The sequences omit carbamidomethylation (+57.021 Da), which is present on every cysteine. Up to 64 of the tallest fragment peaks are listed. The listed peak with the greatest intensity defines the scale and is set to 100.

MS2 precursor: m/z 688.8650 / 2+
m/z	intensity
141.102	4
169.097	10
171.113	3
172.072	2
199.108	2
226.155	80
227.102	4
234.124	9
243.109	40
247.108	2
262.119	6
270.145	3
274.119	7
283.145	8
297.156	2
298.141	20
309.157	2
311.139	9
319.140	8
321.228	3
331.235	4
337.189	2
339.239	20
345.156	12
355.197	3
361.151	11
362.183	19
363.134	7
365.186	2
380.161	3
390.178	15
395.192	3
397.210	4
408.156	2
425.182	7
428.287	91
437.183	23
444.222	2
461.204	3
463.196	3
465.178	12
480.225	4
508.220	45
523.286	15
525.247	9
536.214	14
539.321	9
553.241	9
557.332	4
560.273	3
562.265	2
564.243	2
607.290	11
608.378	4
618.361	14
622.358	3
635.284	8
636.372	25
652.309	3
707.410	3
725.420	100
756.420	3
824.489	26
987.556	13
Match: AGNFYVPAEPKLA [0.99]
Mods: none
Elemental formula: C65H97N15O18
Bond coverage: 7 of 12
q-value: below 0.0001
Observed mass: 1375.715 Da
Order taken from the database: A1-N3, P7-A8, K11-A13
Assignments:
m/z 141.102: int PA-CO
m/z 169.097: int PA
m/z 172.072: int GN
m/z 199.108: int EP-CO
m/z 226.155: int PK
m/z 227.102: int EP
m/z 234.124: int NF-CO
m/z 243.109: b3
m/z 262.119: int NF
m/z 283.145: int FY-CO
m/z 298.141: int PAE
m/z 311.139: int FY
m/z 319.140: int GNF
m/z 331.235: y3
m/z 337.189: int EPK-H2O
m/z 339.239: int PKL
m/z 355.197: int EPK
m/z 362.183: a4
m/z 390.178: b4
m/z 395.192: int PAEP
m/z 397.210: int VPAE
m/z 425.182: int NFY
m/z 428.287: y4
m/z 523.286: int PAEPK
m/z 525.247: a5
m/z 536.214: b5-NH3
m/z 539.321: y5-H2O
m/z 553.241: b5
m/z 557.332: y5
m/z 635.284: b6-NH3
m/z 636.372: int PAEPKL
m/z 652.309: b6
m/z 707.410: y7-H2O
m/z 725.420: y7
m/z 824.489: y8
m/z 987.556: y9

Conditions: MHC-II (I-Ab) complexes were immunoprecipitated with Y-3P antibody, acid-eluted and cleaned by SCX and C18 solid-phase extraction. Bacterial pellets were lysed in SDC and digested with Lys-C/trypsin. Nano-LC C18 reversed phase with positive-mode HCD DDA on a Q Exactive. No protease was added before measurement. MS instrument: Q Exactive.